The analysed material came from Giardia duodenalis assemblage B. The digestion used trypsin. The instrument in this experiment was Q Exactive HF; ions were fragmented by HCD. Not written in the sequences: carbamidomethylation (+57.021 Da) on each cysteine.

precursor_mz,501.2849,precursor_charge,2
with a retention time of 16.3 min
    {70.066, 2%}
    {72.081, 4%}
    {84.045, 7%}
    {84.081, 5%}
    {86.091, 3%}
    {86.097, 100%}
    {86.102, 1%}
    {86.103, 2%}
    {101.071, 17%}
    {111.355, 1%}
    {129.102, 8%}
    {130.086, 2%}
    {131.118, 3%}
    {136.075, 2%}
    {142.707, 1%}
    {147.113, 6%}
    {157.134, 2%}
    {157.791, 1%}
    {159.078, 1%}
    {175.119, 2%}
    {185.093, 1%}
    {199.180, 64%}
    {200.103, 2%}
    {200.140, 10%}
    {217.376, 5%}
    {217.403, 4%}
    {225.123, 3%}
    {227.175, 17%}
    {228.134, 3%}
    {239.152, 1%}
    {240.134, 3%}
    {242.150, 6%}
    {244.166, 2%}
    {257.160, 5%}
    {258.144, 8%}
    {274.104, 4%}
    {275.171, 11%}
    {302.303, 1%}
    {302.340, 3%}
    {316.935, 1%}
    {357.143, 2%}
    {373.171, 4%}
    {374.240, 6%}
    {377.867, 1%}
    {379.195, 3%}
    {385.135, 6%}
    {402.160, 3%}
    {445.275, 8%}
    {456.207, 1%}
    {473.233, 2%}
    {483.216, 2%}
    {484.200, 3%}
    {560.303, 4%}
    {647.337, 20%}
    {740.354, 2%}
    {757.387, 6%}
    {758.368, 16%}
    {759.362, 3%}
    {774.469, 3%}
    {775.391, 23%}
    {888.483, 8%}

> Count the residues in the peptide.
9 residues in total.

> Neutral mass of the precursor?
Applying (m/z − 1.00728) × 2 yields 1000.555 Da.

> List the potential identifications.
ILQSDAVQK - 0.99

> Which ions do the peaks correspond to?
V immonium = 72.081; Q-NH3 immonium = 84.045; K-NH3 immonium = 84.081; L/I immonium = 86.097; Q immonium = 101.071; y1-H2O = 129.102; y1-NH3 = 130.086; y1 = 147.113; a2 = 199.180; internal-VQ-CO = 200.140; b2 = 227.175; internal-VQ = 228.134; internal-LQ = 242.150; y2-H2O = 257.160; y2-NH3 = 258.144; internal-SDA = 274.104; y2 = 275.171; internal-SDAV = 373.171; y3 = 374.240; y7-H2O^2+ = 379.195; internal-QSDA = 402.160; y4 = 445.275; y5 = 560.303; y6 = 647.337; y7-H2O = 757.387; y7-NH3 = 758.368; y7 = 775.391; y8 = 888.483

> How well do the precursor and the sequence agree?
-0.1 ppm, based on a calculated m/z of 501.2849.

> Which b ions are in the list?
b2.

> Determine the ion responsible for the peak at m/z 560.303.
That peak, m/z 560.303, is y5: the last 5 residues (DAVQK), charge 1+.

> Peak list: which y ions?
y1, y2, y3, y4, y5, y6, y7 and y8.